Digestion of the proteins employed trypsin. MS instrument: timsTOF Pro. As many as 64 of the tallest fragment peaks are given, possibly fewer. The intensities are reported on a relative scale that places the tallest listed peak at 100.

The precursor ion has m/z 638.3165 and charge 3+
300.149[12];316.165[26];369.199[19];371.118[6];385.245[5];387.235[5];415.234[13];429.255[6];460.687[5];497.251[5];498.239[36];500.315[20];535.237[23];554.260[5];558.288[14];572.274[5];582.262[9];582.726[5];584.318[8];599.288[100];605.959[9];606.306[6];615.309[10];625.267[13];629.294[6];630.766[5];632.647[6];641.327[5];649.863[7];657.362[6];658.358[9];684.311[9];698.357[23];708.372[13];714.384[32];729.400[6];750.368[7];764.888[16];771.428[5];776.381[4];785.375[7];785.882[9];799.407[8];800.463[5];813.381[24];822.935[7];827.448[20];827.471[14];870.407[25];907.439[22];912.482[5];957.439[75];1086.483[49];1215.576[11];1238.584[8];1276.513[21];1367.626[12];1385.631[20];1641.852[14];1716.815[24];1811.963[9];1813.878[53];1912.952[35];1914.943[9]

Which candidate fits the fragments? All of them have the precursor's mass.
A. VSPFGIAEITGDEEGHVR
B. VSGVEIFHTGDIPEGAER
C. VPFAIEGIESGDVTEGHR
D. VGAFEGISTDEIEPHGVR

Option C.

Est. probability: 99%
Fragment assignments: y5++ = 300.149, int PFA = 316.165, y3 = 369.199, b4 = 415.234, y4 = 498.239, y10-NH3++ = 535.237, int PFAIE = 558.288, y5-NH3 = 582.262, y5 = 599.288, int PFAIEG = 615.309, parent-NH3+++ = 632.647, b6 = 657.362, y13-H2O++ = 684.311, y6 = 698.357, b7 = 714.384, y15-H2O++ = 776.381, y15++ = 785.375, y15++ M+1 = 785.882, y7 = 813.381, b8 = 827.471, y8 = 870.407, y17++ = 907.439, y9 = 957.439, y10 = 1086.483, b12 = 1215.576, y12-H2O = 1238.584, y13-H2O = 1367.626, y13 = 1385.631, y16 = 1716.815, y17 = 1813.878, parent = 1912.952